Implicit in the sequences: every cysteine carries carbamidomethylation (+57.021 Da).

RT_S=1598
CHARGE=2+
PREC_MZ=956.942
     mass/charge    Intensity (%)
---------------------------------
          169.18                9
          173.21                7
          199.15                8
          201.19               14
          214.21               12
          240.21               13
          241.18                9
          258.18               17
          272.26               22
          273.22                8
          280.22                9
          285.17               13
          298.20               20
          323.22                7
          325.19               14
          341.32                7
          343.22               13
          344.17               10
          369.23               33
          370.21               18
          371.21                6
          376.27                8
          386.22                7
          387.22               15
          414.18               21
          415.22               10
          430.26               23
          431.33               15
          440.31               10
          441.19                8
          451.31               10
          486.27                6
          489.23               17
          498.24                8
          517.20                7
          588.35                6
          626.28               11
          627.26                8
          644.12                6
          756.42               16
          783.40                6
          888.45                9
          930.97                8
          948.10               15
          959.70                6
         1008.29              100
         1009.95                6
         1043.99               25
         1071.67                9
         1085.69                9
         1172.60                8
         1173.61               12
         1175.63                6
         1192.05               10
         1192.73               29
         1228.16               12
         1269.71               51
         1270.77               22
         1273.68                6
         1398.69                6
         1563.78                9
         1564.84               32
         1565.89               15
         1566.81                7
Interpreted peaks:
y(4): 376.27
y(5) +L: 489.23
y(6) +V: 588.35
y(8) +PA: 756.42
y(11) +GEE: 1071.67
y(12) +T: 1172.60
y(13) +P: 1269.71
y(14) +E: 1398.69
b(2) +QE: 258.18
b(3) +E: 387.22
b(2)-18: 240.21
b(3)-18: 369.23
b(4)-17: 498.24
b(5)-18: 626.28
p-18^2+: 948.10
y(13) isotope: 1270.77
Proposed peptide: QEEQEPTGEEPAVLGGDK
Confidence: near certain
Modifications: none; Formula: C79H125N21O34; Calculated monoisotopic mass: 1911.8698 Da; Intensity explained: 28%; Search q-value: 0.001; Source protein: DNA oxidative demethylase ALKBH2 (ALKBH2, Q6NS38); Residues: 17-34; Species: Homo sapiens; Observed mass: 1911.869 Da; Stretches of unproven order: Q1-E2, G8-E10, P11-A12, G15-K18

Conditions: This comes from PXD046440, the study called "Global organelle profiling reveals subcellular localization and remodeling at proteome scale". The study covers Homo sapiens and Human coronavirus OC43. The sample: strain: HEK293; material: cells. The peptides result from digestion with trypsin. Fragmentation was carried out by HCD, with Orbitrap Fusion Lumos as the instrument. Low-resolution MS/MS; allow 0.5 m/z on fragment masses.